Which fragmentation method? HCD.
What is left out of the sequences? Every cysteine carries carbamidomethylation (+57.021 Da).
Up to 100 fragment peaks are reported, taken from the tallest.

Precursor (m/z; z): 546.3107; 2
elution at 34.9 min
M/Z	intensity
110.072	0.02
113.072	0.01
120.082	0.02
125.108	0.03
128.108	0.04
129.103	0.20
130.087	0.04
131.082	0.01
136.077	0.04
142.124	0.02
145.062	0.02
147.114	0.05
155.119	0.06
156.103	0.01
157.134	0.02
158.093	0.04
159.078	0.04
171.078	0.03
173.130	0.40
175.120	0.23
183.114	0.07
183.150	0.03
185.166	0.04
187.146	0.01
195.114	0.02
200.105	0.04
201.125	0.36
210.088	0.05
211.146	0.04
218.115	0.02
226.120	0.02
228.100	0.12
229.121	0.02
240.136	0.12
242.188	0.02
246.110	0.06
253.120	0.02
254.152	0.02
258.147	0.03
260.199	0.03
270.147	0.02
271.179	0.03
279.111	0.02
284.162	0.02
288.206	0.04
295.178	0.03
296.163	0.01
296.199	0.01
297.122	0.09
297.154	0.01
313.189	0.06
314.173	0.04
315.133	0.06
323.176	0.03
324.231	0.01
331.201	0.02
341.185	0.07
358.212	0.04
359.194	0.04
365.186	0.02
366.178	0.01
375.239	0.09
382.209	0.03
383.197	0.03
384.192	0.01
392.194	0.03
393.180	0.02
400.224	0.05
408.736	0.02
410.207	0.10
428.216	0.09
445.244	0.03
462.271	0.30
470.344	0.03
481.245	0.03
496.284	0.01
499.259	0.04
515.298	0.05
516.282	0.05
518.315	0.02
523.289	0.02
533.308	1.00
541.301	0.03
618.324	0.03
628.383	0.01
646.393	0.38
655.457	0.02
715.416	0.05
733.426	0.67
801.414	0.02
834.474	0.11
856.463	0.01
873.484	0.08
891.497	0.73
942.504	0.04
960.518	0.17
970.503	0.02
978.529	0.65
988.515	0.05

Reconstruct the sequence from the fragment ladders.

For the precursor at m/z 546.3107 in charge state 2+, the neutral mass is 1090.607 Da.

y fragments, read from the C-terminus, starting with one water and one proton (19.018):
y1 175.120: +156.102 = R
y2 288.206: +113.086 = L/I
y3 375.239: +87.033 = S
y4 462.271: +87.032 = S
y5 533.308: +71.037 = A
y6 646.393: +113.085 = L/I
y7 733.426: +87.033 = S
y8 834.474: +101.048 = T
y9 891.497: +57.023 = G
y10 978.529: +87.032 = S
Intact peptide (MH+) less the final y ion: 113.09 = L/I

Reading from the N-terminal end, the b series starts at a proton (1.007):
b2 201.125: +200.118 = a gap consistent with L/I + S, or T + V
b3 258.147: +57.022 = G
b4 359.194: +101.047 = T

The peptide assignment is ISGTSIASSIR, for which the calculated mass is 1090.598 Da. Note that the steps do not separate L from I.

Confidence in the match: 0.99
Marked peaks:
y5	533.308
y9	891.497
y7	733.426
y10	978.529
a2	173.130
y6	646.393
b2	201.125
y4	462.271
y1	175.120
y10-H2O	960.518
b3-H2O	240.136
int(SGT-H2O)	228.100
y8	834.474
y3	375.239
b5-H2O	428.216
y9-H2O	873.484
b4-H2O	341.185
b2-H2O	183.114
int(SGT)	246.110
y5-NH3	516.282
y7-H2O	715.416
y5-H2O	515.298
y3-NH3	358.212
int(GT)	159.078
b4	359.194
y1-NH3	158.093
y2	288.206
y2-NH3	271.179
b6-H2O	541.301
y4-NH3	445.244
b3	258.147
int(SG)	145.062
a4	331.201
y8-H2O++	408.736
int(GT-CO)	131.082
y6-H2O	628.383